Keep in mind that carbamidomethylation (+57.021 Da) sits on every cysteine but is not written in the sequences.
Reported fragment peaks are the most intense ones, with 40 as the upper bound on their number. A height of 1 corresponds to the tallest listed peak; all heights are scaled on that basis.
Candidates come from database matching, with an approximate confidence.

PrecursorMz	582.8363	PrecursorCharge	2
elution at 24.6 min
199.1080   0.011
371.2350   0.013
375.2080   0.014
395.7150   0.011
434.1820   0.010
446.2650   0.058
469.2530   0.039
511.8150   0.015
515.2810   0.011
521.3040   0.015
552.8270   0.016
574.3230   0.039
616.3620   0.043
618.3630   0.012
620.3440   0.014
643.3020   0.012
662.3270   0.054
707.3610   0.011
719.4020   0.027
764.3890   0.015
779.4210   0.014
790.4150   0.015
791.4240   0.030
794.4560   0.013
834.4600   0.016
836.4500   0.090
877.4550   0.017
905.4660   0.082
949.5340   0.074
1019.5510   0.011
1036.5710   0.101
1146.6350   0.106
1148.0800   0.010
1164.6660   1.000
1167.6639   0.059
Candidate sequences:
- KSLGYAVGEIK: tentative, 50%
- KSLGYAVGELK: tentative, 50%
These differ only by I and L, which have the same mass.
Measured neutral mass: 1163.658 Da
Peak assignments, assuming the first: precursor+ at 1164.6660 | y10+ at 1036.5710 | y8+ at 836.4500 | b9+ at 905.4660 | y9+ at 949.5340 | y4+ at 446.2650 | y6+ at 616.3620 | precursor-NH3++ at 574.3230 | b7+ at 719.4020 | y7+ at 779.4210 | b6+ at 620.3440 | y3-H2O+ at 371.2350 | y10-NH3+ at 1019.5510 | b2-NH3+ at 199.1080

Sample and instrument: The sample comes from Flavobacterium johnsoniae. The peptides come from proteins digested with trypsin. The experiment used timsTOF Pro as its mass spectrometer.